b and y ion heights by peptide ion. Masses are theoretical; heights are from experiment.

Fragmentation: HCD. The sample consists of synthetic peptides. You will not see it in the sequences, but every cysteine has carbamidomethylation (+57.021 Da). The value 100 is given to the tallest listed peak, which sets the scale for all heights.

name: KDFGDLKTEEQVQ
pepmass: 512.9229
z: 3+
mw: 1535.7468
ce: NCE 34
peaks:
- [147.076, 100, "y1"]
- [244.129, 13, "b2"]
- [246.145, 14, "y2"]
- [391.198, 5, "b3"]
- [448.219, 2, "b4"]
- [453.240, 2, "b8++"]
- [517.761, 5, "b9++"]
- [563.246, 14, "b5"]
- [573.786, 3, "y10++"]
- [582.283, 10, "b10++"]
- [646.312, 13, "b11++"]
- [647.320, 2, "y11++"]
- [676.330, 16, "b6"]
- [695.846, 3, "b12++"]
- [804.425, 5, "b7"]
- [905.473, 1, "b8"]
- [1034.515, 2, "b9"]
- [1163.558, 2, "b10"]

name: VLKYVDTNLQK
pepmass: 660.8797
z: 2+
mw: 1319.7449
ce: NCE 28
peaks:
- [147.113, 7, "y1"]
- [213.160, 12, "b2"]
- [275.171, 7, "y2"]
- [341.255, 9, "b3"]
- [388.255, 4, "y3"]
- [502.298, 4, "y4"]
- [504.318, 20, "b4"]
- [523.798, 2, "b9++"]
- [554.803, 88, "y9++"]
- [603.346, 18, "y5"]
- [611.346, 21, "y10++"]
- [718.373, 28, "y6"]
- [817.441, 50, "y7"]
- [819.461, 1, "b7"]
- [933.504, 6, "b8"]
- [980.505, 100, "y8"]
- [1046.588, 5, "b9"]
- [1108.600, 35, "y9"]
- [1174.647, 3, "b10"]
- [1221.684, 2, "y10"]

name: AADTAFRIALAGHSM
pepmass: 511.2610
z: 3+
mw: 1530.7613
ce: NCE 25
peaks:
- [143.081, 36, "b2"]
- [150.058, 2, "y1"]
- [237.090, 2, "y2"]
- [258.108, 9, "b3"]
- [308.150, 1, "y6++"]
- [359.156, 5, "b4"]
- [367.185, 3, "b7++"]
- [374.149, 3, "y3"]
- [423.727, 3, "b8++"]
- [430.193, 2, "b5"]
- [431.171, 5, "y4"]
- [459.246, 3, "b9++"]
- [478.261, 2, "y9++"]
- [502.208, 9, "y5"]
- [551.795, 19, "y10++"]
- [587.313, 22, "y11++"]
- [615.292, 9, "y6"]
- [637.837, 27, "y12++"]
- [695.351, 100, "y13++"]
- [730.869, 20, "y14++"]
- [733.363, 2, "b7"]
- [846.447, 2, "b8"]
- [917.484, 2, "b9"]

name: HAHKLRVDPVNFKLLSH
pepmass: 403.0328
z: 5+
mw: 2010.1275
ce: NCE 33
peaks:
- [156.077, 100, "y1"]
- [173.585, 10, "b3++"]
- [209.103, 56, "b2"]
- [237.632, 12, "b4++"]
- [243.109, 63, "y2"]
- [248.486, 2, "b6+++"]
- [248.818, 1, "y6+++"]
- [294.174, 3, "b5++"]
- [299.190, 3, "y5++"]
- [319.855, 80, "y8+++"]
- [346.162, 5, "b3"]
- [352.202, 22, "b9+++"]
- [356.193, 22, "y3"]
- [372.225, 4, "b6++"]
- [372.724, 4, "y6++"]
- [385.224, 2, "b10+++"]
- [421.759, 2, "b7++"]
- [429.745, 4, "y7++"]
- [469.277, 22, "y4"]
- [474.257, 1, "b4"]
- [479.272, 47, "b8++"]
- [513.300, 2, "y13+++"]
- [527.799, 26, "b9++"]
- [577.333, 13, "b10++"]
- [597.372, 7, "y5"]
- [634.355, 10, "b11++"]
- [634.854, 6, "y11++"]
- [744.440, 3, "y6"]
- [858.483, 3, "y7"]
- [957.552, 4, "y8"]

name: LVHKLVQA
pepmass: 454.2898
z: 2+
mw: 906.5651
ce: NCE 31
peaks:
- [213.160, 33, "b2"]
- [218.114, 34, "y2"]
- [239.660, 7, "b4++"]
- [296.202, 3, "b5++"]
- [317.182, 10, "y3"]
- [345.737, 11, "b6++"]
- [348.214, 98, "y6++"]
- [350.219, 48, "b3"]
- [397.748, 27, "y7++"]
- [409.766, 3, "b7++"]
- [430.266, 4, "y4"]
- [478.314, 80, "b4"]
- [558.361, 40, "y5"]
- [591.398, 41, "b5"]
- [690.466, 30, "b6"]
- [695.420, 100, "y6"]
- [794.488, 9, "y7"]

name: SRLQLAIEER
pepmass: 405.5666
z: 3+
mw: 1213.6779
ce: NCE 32
peaks:
- [175.119, 50, "y1"]
- [243.145, 11, "b4++"]
- [244.140, 14, "b2"]
- [299.687, 4, "b5++"]
- [304.162, 59, "y2"]
- [357.224, 17, "b3"]
- [433.204, 70, "y3"]
- [485.283, 100, "b4"]
- [486.280, 21, "y8++"]
- [546.288, 100, "y4"]
- [598.367, 59, "b5"]
- [617.325, 49, "y5"]
- [669.404, 29, "b6"]
- [730.409, 8, "y6"]
- [782.488, 1, "b7"]
- [858.468, 1, "y7"]